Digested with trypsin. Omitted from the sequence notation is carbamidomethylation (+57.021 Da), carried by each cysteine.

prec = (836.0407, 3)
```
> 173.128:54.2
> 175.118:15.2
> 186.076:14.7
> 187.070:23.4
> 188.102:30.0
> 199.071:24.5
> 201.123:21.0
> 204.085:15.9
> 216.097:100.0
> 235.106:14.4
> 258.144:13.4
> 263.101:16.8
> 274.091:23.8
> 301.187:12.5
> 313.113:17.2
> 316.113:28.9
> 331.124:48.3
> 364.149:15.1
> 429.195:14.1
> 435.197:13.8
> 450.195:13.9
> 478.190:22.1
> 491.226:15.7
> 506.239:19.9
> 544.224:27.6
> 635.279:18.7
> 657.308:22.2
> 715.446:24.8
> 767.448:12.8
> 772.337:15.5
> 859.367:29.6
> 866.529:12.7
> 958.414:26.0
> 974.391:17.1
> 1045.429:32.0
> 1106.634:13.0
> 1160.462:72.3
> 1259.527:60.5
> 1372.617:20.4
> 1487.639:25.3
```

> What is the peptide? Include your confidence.
NTDFLGEELDIVDADSHEACQK - confident

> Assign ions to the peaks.
internal-GE at 187.070, a2 at 188.102, b2-NH3 at 199.071, b2 at 216.097, internal-DF-CO at 235.106, y2-NH3 at 258.144, internal-DF at 263.101, b3-H2O at 313.113, internal-GEE at 316.113, b3 at 331.124, internal-TDF at 364.149, internal-LGEE at 429.195, y3 at 435.197, a4 at 450.195, b4 at 478.190, y4 at 506.239, y5 at 635.279, y6 at 772.337, y7 at 859.367, y17^2+ at 958.414, y8 at 974.391, y9 at 1045.429, y10 at 1160.462, y11 at 1259.527, y12 at 1372.617, y13 at 1487.639

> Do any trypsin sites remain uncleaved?
None.

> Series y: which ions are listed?
y3, y4, y5, y6, y7, y8, y9, y10, y11, y12, y13 and y17.

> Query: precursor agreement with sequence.
Against the calculated m/z of 836.0395, the error is +1.5 ppm.

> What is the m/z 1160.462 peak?
At m/z 1160.462 the ion is y10, which denotes the last 10 residues (DADSHEACQK), charge 1+.